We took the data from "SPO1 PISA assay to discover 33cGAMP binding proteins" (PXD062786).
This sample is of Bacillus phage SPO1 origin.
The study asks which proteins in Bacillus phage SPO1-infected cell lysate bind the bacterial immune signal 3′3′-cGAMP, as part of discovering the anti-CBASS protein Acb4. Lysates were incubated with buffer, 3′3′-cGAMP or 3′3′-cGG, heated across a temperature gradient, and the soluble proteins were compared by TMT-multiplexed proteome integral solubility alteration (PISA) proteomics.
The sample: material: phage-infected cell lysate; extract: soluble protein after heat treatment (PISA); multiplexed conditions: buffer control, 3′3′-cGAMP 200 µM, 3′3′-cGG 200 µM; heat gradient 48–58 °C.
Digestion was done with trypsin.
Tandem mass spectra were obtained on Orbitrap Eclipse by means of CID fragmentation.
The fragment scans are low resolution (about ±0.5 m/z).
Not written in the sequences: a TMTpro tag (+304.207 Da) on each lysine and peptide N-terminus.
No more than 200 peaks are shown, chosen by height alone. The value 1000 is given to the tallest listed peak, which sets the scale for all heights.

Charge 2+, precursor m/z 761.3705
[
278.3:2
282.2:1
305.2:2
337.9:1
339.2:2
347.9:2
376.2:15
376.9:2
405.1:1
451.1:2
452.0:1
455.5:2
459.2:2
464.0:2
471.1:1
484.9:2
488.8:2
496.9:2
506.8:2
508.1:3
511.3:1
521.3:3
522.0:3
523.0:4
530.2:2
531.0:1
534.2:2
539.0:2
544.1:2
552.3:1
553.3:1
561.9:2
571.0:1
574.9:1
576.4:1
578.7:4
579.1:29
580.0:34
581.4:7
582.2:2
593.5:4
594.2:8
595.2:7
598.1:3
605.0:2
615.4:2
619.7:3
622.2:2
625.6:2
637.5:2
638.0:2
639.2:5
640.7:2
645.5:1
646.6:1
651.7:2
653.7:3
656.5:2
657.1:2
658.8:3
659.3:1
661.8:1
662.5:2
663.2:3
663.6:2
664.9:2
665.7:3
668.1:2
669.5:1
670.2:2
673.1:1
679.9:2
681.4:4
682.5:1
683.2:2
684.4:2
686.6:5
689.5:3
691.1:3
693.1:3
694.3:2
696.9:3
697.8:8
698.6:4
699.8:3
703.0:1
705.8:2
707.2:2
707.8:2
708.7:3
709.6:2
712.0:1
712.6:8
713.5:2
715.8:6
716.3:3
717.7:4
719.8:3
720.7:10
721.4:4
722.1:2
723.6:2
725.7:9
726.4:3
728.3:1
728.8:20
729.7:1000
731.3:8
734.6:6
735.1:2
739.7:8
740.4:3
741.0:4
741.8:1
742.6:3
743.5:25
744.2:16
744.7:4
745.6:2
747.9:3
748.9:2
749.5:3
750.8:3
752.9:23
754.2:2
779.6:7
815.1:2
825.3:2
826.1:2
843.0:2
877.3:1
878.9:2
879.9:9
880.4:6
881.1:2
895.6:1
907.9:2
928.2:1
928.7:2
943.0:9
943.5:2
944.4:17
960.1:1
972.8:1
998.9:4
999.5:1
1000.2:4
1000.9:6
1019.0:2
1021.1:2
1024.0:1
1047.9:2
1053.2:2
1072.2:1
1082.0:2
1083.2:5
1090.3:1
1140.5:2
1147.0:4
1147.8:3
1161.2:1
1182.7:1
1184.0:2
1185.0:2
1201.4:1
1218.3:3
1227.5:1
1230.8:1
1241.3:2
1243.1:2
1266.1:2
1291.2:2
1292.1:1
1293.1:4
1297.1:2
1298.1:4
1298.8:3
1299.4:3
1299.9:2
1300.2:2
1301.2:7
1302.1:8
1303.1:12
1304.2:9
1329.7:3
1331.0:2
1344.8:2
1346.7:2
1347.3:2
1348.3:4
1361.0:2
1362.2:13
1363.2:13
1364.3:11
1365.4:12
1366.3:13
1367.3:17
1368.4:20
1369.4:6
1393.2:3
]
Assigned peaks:
579.1,y(5)+
Best match: AM(ox)AYGEGPSYR (prob. 60%)